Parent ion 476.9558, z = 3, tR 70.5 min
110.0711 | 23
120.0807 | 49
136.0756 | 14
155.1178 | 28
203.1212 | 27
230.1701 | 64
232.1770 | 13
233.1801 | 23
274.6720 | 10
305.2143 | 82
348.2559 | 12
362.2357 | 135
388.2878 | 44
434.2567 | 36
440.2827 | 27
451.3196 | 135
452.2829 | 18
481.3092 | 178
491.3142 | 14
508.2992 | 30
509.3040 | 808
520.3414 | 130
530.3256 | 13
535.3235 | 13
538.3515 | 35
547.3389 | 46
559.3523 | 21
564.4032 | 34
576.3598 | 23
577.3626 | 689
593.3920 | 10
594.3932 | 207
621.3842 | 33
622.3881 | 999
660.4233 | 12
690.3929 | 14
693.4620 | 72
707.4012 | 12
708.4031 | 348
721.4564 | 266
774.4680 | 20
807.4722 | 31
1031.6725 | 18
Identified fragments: 451.3196 [y(1)+ +K(+304.21)], 520.3414 [y(2)+ +S(-18.01)], 577.3626 [y(3)+ +G], 708.4031 [y(4)+ +M], 807.4722 [y(5)+ +V], 362.2357 [b(1)+ +(+304.21)-G], 509.3040 [b(2)+ +F], 622.3881 [b(3)+ +L], 721.4564 [b(4)+ +V], 559.3523 [y(3)-H2O+], 690.3929 [y(4)-H2O+], 481.3092 [a(2)+], 594.3932 [a(3)+], 693.4620 [a(4)+], 120.0807 [Imm-F], 305.2143 [whole tag]
Possible sequences: {"(+304.21)-GFLVMGS(-18.01)K(+304.21)": 0.90}
Precursor mass error: -0.0 ppm
From protein: Band 4.1-like protein 1 (Epb41l1, Q9WTP0)
Protein positions: 385-392
Residues whose order the peaks leave open: none

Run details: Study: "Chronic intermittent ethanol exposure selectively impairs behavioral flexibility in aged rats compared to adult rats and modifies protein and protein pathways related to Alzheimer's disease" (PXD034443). Sample origin: Rattus norvegicus. Sample details: material: hippocampus; time: young adult (8 weeks old at start); tmt mix: ethanol gavage and water gavage rats; fraction: 23. Protease: trypsin. The data come from Q Exactive HF.